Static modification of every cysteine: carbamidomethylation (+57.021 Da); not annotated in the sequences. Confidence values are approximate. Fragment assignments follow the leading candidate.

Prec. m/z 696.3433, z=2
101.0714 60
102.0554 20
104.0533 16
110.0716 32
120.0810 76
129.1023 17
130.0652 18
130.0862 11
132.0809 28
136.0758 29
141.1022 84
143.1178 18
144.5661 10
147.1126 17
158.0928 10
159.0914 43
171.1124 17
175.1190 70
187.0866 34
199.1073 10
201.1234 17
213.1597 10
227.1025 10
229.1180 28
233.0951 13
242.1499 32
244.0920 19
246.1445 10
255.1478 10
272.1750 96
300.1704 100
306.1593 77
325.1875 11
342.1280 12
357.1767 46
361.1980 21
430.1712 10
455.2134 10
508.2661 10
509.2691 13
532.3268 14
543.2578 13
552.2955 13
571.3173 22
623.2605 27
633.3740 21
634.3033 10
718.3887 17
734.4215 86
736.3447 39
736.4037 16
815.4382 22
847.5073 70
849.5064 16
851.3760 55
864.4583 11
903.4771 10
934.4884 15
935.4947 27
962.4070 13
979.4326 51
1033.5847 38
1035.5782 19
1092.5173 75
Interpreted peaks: y1 +R (175.12), y2 +M (306.16), y5 +AMD (623.26), y6 +L (736.34), y7 +D (851.38), y8 +Q (979.43), y9 +L (1092.52), b2 +LW (300.17), y1-NH3 (158.09), y8-NH3 (962.41), a2 (272.18), int(LQD) (357.18), int(WLQD) (543.26), Imm-Q (101.07), Imm-M (104.05), Imm-W (159.09)
Proposed peptide: LWLQDLAMDMR
Confidence in the match: 99%
Modifications: none
Share of listed intensity explained: 42%
Protein: Adenylosuccinate lyase (adsl, A0A8P4KE20)
Location: 199-209
Taxon: Dicentrarchus labrax
Stretches of unproven order: L1-W2, A7-D9

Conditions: Taxonomy: Dicentrarchus labrax. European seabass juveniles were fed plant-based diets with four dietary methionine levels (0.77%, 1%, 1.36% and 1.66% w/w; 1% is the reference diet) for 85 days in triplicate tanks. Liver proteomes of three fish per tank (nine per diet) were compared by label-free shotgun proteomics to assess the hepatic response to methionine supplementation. The sample: material: liver; time: 85 days of feeding. Digestion enzyme: trypsin. The instrument was Q Exactive.